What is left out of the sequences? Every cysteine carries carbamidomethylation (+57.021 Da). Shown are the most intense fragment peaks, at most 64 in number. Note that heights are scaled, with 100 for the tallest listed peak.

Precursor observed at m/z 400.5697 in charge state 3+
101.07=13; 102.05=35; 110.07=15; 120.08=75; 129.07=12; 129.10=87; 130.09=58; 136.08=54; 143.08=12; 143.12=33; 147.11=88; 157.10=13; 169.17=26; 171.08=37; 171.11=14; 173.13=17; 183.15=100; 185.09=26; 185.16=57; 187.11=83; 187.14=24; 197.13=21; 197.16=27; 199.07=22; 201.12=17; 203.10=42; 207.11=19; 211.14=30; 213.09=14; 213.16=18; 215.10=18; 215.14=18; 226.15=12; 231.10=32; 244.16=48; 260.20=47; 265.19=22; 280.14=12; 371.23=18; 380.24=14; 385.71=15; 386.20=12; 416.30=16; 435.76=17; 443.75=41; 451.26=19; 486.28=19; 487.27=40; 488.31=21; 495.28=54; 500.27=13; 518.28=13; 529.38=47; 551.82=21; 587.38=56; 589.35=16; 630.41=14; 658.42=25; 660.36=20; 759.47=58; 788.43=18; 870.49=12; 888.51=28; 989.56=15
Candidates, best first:
1. PLTETELRIK, probability 0.99
Mods: none | Formula: C53H94N14O17 | Monoisotopic mass: 1198.6921 Da | Precursor mass error: -4.1 ppm | Share of listed intensity explained: 42% | Cleavages seen: 9 of 9 | Measured neutral mass: 1198.687 Da | Order taken from the database: none
Fragment annotation: 102.05 is imm E, 129.10 is y1-H2O, 130.09 is y1-NH3, 147.11 is y1, 183.15 is a2, 211.14 is b2, 260.20 is y2, 265.19 is y4²⁺, 371.23 is y6-H2O²⁺, 380.24 is y6²⁺, 416.30 is y3, 435.76 is y7-H2O²⁺, 486.28 is y8-H2O²⁺, 495.28 is y8²⁺, 529.38 is y4, 551.82 is y9²⁺, 658.42 is y5, 759.47 is y6, 870.49 is y7-H2O, 888.51 is y7, 989.56 is y8

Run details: The sample material stems from Homo sapiens. Sample conditions: material: colorectal tissue, microdissected cells (FFPE); clinical group: normal mucosa. The digesting enzyme was trypsin. Tandem mass spectra were obtained by HCD.